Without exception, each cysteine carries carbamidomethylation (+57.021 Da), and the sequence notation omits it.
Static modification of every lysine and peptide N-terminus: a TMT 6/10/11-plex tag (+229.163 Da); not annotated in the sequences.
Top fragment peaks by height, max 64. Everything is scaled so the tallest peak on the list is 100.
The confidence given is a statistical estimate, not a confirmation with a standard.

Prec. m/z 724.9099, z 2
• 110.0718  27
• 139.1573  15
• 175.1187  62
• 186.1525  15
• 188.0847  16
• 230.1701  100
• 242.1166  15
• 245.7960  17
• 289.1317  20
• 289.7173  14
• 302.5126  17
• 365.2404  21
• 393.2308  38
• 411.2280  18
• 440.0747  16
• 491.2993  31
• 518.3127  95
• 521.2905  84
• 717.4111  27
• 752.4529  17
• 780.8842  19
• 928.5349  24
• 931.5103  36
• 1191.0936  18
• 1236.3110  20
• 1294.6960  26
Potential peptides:
#1 YQPVVDLVMR, 0.99
Mods: only the fixed ones
Calculated monoisotopic mass: 1447.8060 Da
Share of listed intensity explained: 63%
Backbone bonds with an ion: 5 of 9
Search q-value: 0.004
Species: Homo sapiens
Precursor neutral mass: 1447.805 Da
Residues the ladder does not order: P3-V4, V5-D6, L7-M9
Peak assignments: intact tag = 230.1701, y4 = 518.3127, b2 = 521.2905, y1 = 175.1187, b1 = 393.2308, b6 = 931.5103, b4 = 717.4111, y8 = 928.5349, a1 = 365.2404, y2-NH3 = 289.1317

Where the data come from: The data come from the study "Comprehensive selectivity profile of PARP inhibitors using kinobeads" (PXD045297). The sample analysed here came from Homo sapiens. Sample conditions: material: lysate mix of HEK293, K-562, HepG2 cells and placenta; method: kinobeads pull-down, TMT labelled. Cleavage enzyme: trypsin.